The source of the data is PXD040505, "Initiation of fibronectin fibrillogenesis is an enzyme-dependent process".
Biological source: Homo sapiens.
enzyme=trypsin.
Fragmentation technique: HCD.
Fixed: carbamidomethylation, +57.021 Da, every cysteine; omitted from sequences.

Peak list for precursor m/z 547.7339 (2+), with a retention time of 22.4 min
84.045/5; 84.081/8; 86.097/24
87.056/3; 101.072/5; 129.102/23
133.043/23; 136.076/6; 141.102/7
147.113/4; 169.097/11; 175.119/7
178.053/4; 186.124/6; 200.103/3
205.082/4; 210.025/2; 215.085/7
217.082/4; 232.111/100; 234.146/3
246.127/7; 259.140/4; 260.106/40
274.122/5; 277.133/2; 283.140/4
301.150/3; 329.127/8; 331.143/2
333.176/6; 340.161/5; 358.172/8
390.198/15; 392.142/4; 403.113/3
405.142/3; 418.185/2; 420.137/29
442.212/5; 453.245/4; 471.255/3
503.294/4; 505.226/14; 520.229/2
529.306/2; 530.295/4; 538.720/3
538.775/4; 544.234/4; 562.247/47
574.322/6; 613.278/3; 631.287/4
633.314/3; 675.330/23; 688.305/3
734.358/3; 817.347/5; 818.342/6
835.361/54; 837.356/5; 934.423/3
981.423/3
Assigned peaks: immonium E-H2O = 84.045; immonium L/I = 86.097; a1 = 133.043; y1 = 175.119; a2 = 232.111; int. CL-CO = 246.127; b2 = 260.106; int. CL = 274.122; a3 = 392.142; y6²⁺ = 418.185; b3 = 420.137; y4-H2O = 544.234; y4 = 562.247; y5 = 675.330; y6-H2O = 817.347; y6-NH3 = 818.342; y6 = 835.361; y7 = 934.423
First choice: CVCLQ(+0.98)EER
Conf.: favoured, 75%
Other possibilities: none in contention
Measured neutral mass: 1093.453 Da